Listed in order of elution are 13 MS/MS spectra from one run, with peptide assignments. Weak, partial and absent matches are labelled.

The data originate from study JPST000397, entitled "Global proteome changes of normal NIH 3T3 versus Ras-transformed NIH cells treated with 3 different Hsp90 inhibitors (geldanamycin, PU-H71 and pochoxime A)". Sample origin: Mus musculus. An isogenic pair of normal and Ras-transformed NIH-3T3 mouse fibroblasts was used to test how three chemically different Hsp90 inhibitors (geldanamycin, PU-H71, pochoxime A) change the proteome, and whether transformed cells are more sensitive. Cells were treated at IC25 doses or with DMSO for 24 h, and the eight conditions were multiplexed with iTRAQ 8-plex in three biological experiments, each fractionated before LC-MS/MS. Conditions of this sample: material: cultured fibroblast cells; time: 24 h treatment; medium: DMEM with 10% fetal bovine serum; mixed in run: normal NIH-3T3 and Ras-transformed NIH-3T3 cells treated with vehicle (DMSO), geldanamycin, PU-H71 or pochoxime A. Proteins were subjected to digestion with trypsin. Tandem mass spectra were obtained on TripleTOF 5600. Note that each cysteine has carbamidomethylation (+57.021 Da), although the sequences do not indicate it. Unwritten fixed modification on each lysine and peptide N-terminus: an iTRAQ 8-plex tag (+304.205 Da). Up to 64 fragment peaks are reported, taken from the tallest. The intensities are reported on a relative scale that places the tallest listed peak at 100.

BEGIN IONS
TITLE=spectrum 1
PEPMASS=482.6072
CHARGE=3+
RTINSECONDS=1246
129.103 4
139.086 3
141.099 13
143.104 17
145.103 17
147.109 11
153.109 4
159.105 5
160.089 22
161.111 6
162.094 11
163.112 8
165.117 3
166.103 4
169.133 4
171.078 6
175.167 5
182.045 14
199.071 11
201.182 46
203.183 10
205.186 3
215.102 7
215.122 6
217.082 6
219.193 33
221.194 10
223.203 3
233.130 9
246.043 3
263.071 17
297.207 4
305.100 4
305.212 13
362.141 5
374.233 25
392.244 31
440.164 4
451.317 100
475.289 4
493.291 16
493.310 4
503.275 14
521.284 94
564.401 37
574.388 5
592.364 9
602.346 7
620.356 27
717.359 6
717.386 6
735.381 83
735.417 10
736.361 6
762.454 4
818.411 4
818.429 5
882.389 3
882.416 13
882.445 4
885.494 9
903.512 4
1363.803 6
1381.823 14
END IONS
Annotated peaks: y(1) +K 451.317, y(2) +L 564.401, b(1) +S 392.244, b(2) +E 521.284, b(3) +V 620.356, b(4) +D 735.381, b(5) +M[Oxidation] 882.416, b(2)-H2O 503.275, b(3)-H2O 602.346, a(2) 493.291, a(3) 592.364, int(VD) 215.102, int(DM[Oxidation]) 263.071, whole tag 305.212
Possible peptides: {"SEVDM[Oxidation]LK": 0.99}

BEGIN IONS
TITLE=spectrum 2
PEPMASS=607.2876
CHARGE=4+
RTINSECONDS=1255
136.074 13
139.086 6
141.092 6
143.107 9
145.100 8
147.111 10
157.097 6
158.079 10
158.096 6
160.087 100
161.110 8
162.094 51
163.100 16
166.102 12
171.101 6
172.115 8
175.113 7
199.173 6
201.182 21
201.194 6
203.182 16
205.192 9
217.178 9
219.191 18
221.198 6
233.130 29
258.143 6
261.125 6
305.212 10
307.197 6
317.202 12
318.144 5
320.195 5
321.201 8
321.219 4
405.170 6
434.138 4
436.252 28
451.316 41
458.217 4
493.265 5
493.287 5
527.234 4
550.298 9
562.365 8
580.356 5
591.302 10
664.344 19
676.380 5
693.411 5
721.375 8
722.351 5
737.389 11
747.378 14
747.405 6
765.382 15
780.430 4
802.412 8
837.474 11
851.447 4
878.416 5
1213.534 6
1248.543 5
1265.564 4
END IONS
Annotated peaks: y(1) +K 451.316, y(4) +GGQ 693.411, y(6) +GS 837.474, b(1) +M 436.252, b(2) +G 493.265, b(3) +G 550.298, b(5) +GG 664.344, b(6) +T 765.382, y(4)-NH3 676.380, b(6)-H2O 747.378, b(7)-H2O 878.416, a(6) 737.389, int(PYG) 318.144, imm. Y 136.074, whole tag 305.212
Possible peptides: {"MGGGGTMNM[Oxidation]GDPYGSGGQK": 0.80, "MGGGGTM[Oxidation]NMGDPYGSGGQK": 0.10}
Same sequence; the site is what is uncertain.

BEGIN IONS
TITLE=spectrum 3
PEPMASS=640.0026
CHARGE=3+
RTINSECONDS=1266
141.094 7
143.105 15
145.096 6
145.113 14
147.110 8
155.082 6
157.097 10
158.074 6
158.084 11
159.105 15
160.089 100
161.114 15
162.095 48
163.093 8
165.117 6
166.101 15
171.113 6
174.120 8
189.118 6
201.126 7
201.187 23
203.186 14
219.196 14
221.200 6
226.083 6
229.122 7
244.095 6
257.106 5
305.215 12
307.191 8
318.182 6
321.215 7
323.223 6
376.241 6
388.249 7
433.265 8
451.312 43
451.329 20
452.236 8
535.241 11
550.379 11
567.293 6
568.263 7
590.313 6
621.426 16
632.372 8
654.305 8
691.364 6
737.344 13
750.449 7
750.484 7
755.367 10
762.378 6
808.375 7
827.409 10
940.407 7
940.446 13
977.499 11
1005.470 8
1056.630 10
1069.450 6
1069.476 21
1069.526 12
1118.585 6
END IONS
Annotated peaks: y(1) +K 451.312, y(2) +V 550.379, y(3) +A 621.426, b(3) +M[Oxidation]DS 654.305, b(4) +T 755.367, b(6) +AN 940.446, b(7) +E 1069.476, b(4)-H2O 737.344, b(5)-H2O 808.375, whole tag 305.215
Possible peptides: {"M[Oxidation]DSTANEVEAVK": 0.99}

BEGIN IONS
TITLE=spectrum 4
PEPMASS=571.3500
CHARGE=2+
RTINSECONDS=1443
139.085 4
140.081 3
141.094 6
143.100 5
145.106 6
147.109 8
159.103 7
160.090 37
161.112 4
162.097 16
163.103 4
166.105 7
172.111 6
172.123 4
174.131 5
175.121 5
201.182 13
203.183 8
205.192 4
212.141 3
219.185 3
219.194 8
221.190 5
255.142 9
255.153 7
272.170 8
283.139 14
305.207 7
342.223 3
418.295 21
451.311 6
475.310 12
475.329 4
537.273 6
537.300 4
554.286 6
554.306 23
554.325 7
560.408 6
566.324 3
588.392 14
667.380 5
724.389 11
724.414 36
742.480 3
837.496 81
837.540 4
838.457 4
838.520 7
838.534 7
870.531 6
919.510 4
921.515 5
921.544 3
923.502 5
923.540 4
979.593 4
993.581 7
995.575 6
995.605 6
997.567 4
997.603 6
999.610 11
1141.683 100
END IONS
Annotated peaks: y(1) +R 175.121, y(2) +P 272.170, y(5) +PGQ 554.306, y(6) +L 667.380, y(7) +G 724.414, b(1) +L 418.295, b(2) +G 475.310, b(3) +L 588.392, b(5) +PG 742.480, b(6) +Q 870.531, y(2)-NH3 255.142, y(5)-NH3 537.273, a(3) 560.408, int(PGQ) 283.139
Possible peptides: {"LGLPGQPR": 0.99}

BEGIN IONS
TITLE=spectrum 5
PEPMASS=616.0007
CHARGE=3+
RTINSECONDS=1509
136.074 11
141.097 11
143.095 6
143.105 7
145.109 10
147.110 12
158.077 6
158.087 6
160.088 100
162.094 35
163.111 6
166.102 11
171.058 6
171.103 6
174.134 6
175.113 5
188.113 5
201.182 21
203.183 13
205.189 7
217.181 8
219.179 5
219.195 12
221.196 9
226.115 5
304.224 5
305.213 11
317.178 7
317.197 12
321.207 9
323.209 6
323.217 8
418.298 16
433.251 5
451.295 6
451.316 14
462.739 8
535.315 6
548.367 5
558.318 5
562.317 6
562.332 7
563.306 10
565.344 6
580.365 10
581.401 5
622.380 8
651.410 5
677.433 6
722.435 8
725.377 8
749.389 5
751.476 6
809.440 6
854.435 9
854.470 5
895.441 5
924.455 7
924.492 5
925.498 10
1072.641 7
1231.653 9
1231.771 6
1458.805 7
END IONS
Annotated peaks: y(1) +K 451.316, y(2) +E 580.365, y(3) +A 651.410, y(4) +A 722.435, b(2) +QE 562.317, b(3) +Y 725.377, b(5) +QA 924.455, y(3)-H2O++ 317.197, imm. Y 136.074, whole tag 305.213
Possible peptides: {"QEYQALSAAEK": 0.90}

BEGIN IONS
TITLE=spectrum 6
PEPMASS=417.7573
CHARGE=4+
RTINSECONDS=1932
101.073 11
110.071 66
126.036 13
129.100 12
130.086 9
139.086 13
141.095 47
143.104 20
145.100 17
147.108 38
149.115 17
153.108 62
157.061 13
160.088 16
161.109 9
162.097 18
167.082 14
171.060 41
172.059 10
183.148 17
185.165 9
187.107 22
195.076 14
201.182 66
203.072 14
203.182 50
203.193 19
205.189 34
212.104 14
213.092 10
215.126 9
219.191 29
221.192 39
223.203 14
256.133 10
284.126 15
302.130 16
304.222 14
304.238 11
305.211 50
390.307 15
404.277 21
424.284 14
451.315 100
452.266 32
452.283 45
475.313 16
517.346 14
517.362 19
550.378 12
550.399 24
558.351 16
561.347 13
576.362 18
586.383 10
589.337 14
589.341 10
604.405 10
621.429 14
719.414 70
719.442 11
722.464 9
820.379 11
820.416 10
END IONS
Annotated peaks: y(1) +K 451.315, y(2) +V 550.378, y(3) +A 621.429, y(4) +T 722.464, b(2) +LV 517.362, b(3) +S 604.405, b(4) +D 719.414, b(3)-H2O 586.383, a(1) 390.307, whole tag 305.211
Possible peptides: {"LVSDVQTAVK": 0.98}

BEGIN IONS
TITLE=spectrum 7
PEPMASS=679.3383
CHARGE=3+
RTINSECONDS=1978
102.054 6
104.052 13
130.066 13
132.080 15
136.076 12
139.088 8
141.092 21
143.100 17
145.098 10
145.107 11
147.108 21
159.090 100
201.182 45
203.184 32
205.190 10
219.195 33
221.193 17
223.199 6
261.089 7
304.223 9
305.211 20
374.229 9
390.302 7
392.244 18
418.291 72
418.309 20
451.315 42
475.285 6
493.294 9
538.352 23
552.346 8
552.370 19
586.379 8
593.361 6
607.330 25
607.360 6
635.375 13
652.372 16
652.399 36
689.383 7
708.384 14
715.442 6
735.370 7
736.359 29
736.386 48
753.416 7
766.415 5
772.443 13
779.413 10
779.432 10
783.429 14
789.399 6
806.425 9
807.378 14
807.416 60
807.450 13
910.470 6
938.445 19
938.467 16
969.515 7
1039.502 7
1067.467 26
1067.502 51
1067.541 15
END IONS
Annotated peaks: y(1) +K 451.315, y(2) +S 538.352, y(3) +N 652.399, y(4) +M 783.429, y(5) +W 969.515, b(1) +S 392.244, b(2) +T 493.294, b(3) +N 607.330, b(4) +E 736.386, b(5) +A 807.416, b(6) +M 938.445, b(7) +E 1067.502, y(3)-NH3 635.375, y(4)-NH3 766.415, b(2)-H2O 475.285, b(5)-H2O 789.399, a(4) 708.384, a(7) 1039.502, int(ME) 261.089, imm. E 102.054, imm. M 104.052, imm. W 159.090, whole tag 305.211
Possible peptides: {"STNEAMEWMNSK": 0.99}

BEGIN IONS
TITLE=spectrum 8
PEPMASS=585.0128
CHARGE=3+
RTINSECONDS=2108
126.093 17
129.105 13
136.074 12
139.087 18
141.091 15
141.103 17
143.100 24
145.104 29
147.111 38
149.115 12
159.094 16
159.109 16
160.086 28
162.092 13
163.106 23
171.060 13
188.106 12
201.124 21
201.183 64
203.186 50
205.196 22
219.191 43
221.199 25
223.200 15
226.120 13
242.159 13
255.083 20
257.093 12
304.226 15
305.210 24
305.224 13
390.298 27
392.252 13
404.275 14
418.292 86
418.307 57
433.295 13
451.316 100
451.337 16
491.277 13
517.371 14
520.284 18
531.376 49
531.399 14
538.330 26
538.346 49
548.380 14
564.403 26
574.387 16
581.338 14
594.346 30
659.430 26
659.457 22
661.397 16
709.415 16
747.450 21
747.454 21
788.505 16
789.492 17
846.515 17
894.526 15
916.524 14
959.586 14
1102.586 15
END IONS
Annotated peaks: y(1) +K 451.316, y(2) +S 538.346, y(6) 894.526, b(1) +I 418.292, b(2) +L 531.376, b(3) +Q 659.430, b(6) +EAG 916.524, b(8) +AD 1102.586, a(1) 390.298, whole tag 305.210
Possible peptides: {"ILQEAGADISK": 0.99}

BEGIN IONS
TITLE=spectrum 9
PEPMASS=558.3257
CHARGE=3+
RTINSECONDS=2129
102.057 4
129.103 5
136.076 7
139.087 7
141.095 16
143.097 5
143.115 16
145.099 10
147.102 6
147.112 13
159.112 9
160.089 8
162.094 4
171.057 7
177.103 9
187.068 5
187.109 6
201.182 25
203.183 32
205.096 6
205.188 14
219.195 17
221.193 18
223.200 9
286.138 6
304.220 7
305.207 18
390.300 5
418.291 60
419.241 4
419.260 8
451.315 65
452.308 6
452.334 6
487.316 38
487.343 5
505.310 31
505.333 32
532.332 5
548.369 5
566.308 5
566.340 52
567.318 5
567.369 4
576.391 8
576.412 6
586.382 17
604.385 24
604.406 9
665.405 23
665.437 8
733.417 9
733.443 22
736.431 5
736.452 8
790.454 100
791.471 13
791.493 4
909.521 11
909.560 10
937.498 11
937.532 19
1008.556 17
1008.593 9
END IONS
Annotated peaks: y(1) +K 451.315, y(2) +D 566.340, y(3) +V 665.405, y(4) +A 736.452, b(1) +L 418.291, b(2) +S 505.333, b(3) +V 604.406, b(4) +E 733.443, b(5) +G 790.454, b(6) +F 937.532, b(7) +A 1008.556, b(2)-H2O 487.316, b(3)-H2O 586.382, a(1) 390.300, a(3) 576.412, int(GF-CO) 177.103, int(EG) 187.068, int(GF) 205.096, int(VEG) 286.138
Possible peptides: {"LSVEGFAVDK": 0.99}

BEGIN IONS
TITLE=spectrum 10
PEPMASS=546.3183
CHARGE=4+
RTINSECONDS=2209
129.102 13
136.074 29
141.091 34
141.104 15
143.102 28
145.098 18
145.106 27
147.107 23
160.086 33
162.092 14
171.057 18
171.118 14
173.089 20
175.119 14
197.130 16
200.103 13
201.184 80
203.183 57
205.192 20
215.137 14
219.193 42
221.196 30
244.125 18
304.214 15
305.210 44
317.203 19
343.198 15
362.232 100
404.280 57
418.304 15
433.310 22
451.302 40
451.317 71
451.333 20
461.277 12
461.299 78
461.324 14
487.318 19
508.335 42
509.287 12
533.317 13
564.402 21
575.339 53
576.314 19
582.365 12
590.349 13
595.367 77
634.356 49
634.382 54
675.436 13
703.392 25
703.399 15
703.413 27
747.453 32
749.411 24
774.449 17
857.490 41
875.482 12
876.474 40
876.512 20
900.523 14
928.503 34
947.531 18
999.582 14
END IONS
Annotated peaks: y(1) +K 451.317, y(2) +G 508.335, y(3) +S 595.367, b(1) +G 362.232, b(2) +V 461.299, b(3) +N 575.339, b(4) +Q 703.399, b(6) +AT 875.482, b(7)-H2O 928.503, whole tag 305.210
Possible peptides: {"GVNQATAAVVASTISGK": 0.99}

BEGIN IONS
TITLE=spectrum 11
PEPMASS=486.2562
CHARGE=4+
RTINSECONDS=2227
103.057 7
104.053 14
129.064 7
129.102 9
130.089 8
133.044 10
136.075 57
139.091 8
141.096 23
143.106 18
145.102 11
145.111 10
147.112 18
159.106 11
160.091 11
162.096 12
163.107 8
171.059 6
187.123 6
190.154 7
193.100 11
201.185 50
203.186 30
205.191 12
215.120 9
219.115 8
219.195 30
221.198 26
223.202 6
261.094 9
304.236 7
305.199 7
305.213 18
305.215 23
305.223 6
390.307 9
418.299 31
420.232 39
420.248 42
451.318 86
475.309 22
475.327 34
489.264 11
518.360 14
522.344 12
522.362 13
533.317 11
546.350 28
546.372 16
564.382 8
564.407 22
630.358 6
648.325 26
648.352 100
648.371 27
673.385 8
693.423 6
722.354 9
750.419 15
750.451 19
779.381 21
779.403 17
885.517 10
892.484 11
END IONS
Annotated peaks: y(1) +K 451.318, y(2) +A 522.362, y(3)++ +S 305.199, b(1) +I 418.299, b(2) +G 475.327, b(3) +A 546.350, b(4) +F 693.423, b(5) +G 750.451, a(1) 390.307, a(3) 518.360, imm. M 104.053, imm. C(cam) 133.044, imm. Y 136.075, whole tag 305.215
Possible peptides: {"IGAFGYMECSAK": 0.99}

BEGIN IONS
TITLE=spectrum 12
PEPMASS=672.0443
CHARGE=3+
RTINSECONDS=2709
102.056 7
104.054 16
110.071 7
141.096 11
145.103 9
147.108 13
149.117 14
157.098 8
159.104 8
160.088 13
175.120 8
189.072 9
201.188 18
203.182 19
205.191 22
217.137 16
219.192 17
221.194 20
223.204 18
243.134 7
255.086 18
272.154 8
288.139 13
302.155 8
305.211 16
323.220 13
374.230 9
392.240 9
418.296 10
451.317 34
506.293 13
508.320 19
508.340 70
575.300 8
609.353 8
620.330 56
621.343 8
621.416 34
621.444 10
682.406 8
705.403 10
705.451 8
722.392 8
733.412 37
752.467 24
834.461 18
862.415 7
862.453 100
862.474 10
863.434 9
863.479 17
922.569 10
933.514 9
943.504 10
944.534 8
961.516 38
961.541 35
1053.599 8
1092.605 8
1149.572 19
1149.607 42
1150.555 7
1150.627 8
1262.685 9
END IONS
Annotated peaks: y(1) +K 451.317, y(2) +G 508.340, y(3) +L 621.416, y(4) +M 752.467, y(6) +GL 922.569, y(7) +M 1053.599, b(1) +S 392.240, b(3) +GG 506.293, b(4) +N 620.330, b(5) +L 733.412, b(6) +E 862.453, b(7) +V 961.516, b(9) +MG 1149.572, b(10) +L 1262.685, b(7)-H2O 943.504, a(6) 834.461, int(LE) 243.134, int(VMG) 288.139, imm. E 102.056, imm. M 104.054, whole tag 305.211
Possible peptides: {"SGGNLEVMGLMLGK": 0.99}

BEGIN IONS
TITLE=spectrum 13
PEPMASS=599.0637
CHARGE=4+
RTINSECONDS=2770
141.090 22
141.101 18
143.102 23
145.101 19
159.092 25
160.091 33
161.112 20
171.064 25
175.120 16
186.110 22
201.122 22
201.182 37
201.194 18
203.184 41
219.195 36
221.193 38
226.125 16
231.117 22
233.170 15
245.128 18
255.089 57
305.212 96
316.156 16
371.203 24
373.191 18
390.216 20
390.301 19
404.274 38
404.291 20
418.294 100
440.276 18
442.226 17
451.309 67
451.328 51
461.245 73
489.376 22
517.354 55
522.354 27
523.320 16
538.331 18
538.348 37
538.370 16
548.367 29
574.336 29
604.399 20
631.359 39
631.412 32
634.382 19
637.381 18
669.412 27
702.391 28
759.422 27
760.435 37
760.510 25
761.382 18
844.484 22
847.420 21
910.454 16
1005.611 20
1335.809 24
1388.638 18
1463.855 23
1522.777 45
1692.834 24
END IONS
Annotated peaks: y(1) +R 175.120, y(3) +QS 390.216, y(4) +A 461.245, y(5) +I 574.336, y(6) +G 631.359, y(7) +A 702.391, y(8) +G 759.422, b(1) +V 404.274, b(3) +LS 604.399, b(11)++ 761.382, b(15)++ 910.454, y(2)-NH3 245.128, y(8)-H2O++ 371.203, a(2) 489.376, whole tag 305.212
Possible peptides: {"VLSAAEDRMDELGAGIAQSR": 0.99}